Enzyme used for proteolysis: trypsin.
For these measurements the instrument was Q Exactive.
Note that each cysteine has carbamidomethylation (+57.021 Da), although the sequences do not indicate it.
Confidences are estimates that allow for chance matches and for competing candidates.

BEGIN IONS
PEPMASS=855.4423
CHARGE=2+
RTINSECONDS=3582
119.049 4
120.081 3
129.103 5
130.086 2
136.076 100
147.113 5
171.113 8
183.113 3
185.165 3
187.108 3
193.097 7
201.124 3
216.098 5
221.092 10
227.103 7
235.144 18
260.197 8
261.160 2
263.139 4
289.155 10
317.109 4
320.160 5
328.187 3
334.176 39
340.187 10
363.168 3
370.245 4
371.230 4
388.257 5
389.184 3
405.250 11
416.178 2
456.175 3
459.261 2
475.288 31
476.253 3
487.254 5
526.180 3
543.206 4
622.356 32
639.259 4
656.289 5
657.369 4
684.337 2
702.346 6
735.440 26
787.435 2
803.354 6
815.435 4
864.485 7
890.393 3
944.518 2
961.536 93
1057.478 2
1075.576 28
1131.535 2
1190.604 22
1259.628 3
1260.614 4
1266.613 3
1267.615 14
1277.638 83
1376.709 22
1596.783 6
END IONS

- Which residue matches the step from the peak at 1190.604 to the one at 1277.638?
  The two peaks differ by 87.034; this matches serine (S), residue mass 87.032.

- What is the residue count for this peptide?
  Residues: 15.

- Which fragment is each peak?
  147.113 is y1, 260.197 is y2, 388.257 is y3, 475.288 is y4, 622.356 is y5, 735.440 is y6, 864.485 is y7, 961.536 is y8, 1075.576 is y9, 1190.604 is y10, 1277.638 is y11, 1376.709 is y12, 1596.783 is y14, 171.113 is b2, 334.176 is b3, 129.103 is y1-H2O, 130.086 is y1-NH3, 370.245 is y3-H2O, 371.230 is y3-NH3, 1259.628 is y11-H2O, 1260.614 is y11-NH3, 187.108 is VS internal, 193.097 is GY-CO internal, 216.098 is SQ internal, 221.092 is GY internal, 227.103 is PE internal, 235.144 is YV-CO internal, 261.160 is LF internal, 263.139 is YV internal, 317.109 is SDN internal, 320.160 is GYV internal, 340.187 is PEL internal, 363.168 is FSQ internal, 416.178 is VSDN internal, 456.175 is DNPE internal, 476.253 is LFSQ internal, 487.254 is PELF internal, 702.346 is PELFSQ internal, 120.081 is Imm-F, 136.076 is Imm-Y

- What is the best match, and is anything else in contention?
  IGYVSDNPELFSQLK
Match probability: 0.99

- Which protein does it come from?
  ABC transporter ATP-binding protein (FUT82_04370, A0AAE6IS17, Treponema phagedenis), residues 78 to 92; it is shared, with other genes numbering 1.

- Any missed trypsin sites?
  The peptide contains none.

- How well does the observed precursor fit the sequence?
  The theoretical m/z is 855.4409, which gives an error of +1.7 ppm.

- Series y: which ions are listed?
  y1, y2, y3, y4, y5, y6, y7, y8, y9, y10, y11, y12 and y14.